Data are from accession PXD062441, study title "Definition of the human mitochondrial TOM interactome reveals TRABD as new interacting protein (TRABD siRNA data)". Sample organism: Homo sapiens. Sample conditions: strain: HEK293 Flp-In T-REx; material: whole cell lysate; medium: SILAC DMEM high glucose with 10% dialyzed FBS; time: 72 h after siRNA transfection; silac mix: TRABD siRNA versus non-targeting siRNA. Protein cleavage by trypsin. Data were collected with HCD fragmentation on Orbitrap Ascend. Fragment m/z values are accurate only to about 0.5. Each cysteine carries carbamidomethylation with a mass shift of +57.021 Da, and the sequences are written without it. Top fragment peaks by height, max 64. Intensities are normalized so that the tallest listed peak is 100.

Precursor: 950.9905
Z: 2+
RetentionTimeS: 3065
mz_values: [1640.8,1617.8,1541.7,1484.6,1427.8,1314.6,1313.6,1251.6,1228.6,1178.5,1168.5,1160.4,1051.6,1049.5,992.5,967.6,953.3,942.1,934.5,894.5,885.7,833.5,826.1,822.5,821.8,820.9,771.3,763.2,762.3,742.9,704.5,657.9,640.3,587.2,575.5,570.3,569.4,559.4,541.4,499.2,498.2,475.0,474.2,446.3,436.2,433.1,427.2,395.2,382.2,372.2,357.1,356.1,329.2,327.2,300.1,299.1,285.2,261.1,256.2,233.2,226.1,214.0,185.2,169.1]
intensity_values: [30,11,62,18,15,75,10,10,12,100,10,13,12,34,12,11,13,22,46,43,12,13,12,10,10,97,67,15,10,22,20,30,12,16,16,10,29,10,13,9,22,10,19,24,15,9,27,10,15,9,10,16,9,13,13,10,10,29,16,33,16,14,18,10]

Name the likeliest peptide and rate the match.
IFVGGIK[Label:13C(6)15N(2)]EDTEEYNLR[Label:13C(6)15N(4)], confident, 99%

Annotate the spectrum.
1178.5 y9, 820.9 y14 2+, 1314.6 y10, 771.3 y13 2+, 1541.7 y13, 934.5 y7, 894.5 y15 2+, 1049.5 y8, 233.2 a2, 1640.8 y14, 657.9 y10 2+, 261.1 b2, 569.4 b6-H2O, 446.3 a5, 742.9 y12 2+, 942.1 p-H2O 2+, 704.5 y5, 474.2 b5, 1484.6 y12, 185.2 y1, 575.5 y4, 587.2 b6, 1427.8 y11, 833.5 y6, 1160.4 y9-H2O, 1051.6 b10-NH3, 967.6 b9, 559.4 a6, 570.3 b6-H2O M+1, 395.2 y3-NH3

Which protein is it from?
Heterogeneous nuclear ribonucleoprotein A3 (HNRNPA3, P51991), residues 128 to 143.

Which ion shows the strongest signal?
At m/z 1178.5 the ion is y9, which denotes the last 9 residues (EDTEEYNLR), charge 1+.